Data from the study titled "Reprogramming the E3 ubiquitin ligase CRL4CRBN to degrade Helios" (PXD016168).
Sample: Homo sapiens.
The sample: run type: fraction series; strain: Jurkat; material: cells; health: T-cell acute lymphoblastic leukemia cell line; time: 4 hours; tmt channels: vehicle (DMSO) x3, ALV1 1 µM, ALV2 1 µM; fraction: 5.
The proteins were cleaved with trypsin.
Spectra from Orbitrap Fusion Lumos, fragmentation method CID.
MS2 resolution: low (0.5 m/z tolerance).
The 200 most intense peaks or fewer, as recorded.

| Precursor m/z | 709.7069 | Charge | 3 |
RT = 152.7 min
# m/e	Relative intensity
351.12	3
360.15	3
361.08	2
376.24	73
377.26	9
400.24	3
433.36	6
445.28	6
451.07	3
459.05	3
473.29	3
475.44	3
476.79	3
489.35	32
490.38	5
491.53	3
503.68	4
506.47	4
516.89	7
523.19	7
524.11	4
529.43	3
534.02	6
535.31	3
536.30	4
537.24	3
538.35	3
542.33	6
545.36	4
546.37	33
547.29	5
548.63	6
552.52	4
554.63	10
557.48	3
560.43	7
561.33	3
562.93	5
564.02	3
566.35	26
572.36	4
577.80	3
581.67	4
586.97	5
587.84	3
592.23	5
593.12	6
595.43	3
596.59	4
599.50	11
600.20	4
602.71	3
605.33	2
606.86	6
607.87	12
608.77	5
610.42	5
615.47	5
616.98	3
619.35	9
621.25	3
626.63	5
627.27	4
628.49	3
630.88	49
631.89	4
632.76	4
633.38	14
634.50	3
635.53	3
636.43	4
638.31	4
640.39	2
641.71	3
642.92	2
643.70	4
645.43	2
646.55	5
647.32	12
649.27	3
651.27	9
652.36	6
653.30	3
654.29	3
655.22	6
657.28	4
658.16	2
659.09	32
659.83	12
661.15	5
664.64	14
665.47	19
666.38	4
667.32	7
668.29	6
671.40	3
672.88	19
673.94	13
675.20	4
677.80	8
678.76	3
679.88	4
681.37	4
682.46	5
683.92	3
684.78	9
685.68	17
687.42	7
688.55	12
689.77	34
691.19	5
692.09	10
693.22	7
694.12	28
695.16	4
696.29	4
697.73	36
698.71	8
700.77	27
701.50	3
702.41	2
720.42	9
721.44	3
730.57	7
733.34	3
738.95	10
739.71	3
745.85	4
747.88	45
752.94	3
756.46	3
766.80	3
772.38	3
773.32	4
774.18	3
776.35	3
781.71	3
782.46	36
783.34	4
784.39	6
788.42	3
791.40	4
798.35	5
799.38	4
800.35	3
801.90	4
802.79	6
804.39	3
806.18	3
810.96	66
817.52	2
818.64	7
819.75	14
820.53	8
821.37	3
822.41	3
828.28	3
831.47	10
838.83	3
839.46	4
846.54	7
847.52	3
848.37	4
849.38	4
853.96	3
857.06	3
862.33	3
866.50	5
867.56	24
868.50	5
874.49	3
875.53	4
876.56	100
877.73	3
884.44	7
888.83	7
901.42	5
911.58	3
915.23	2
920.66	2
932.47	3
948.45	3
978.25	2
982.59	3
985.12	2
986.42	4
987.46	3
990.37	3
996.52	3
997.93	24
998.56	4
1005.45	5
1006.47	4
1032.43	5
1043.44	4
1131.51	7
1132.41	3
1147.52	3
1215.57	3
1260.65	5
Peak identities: y_1 376.24, y_1 M+1 377.26, y_2 489.35, y_2 M+1 490.38, y_3 546.37, y_3 M+1 547.29, b_8++ 566.35, b_3 572.36, b_9++ 630.88, y_4 633.38, y_4 M+1 634.50, y_5 720.42, y_5 M+1 721.44, b_11-H2O++ 738.95, b_11++ 747.88, b_5 772.38, b_12-H2O++ 782.46, b_13-H2O++ 810.96, b_13++ 819.75, y_6 867.56, y_6 M+1 868.50, b_14++ 876.56, b_6 901.42, y_7 996.52, b_8 1131.51, b_8 M+1 1132.41
Peptide: [TMT6plex]-N[Deamidated]VQAEEMVEFSSGLK[TMT6plex]
Reliability: leaning, 70%
Alternative assignments: [TMT6plex]-NVQ[Deamidated]AEEMVEFSSGLK[TMT6plex] - doubtful, 15%
Protein: ATP synthase F(1) complex subunit alpha, mitochondrial (ATP5F1A, P25705)
Neutral mass: 2126.099 Da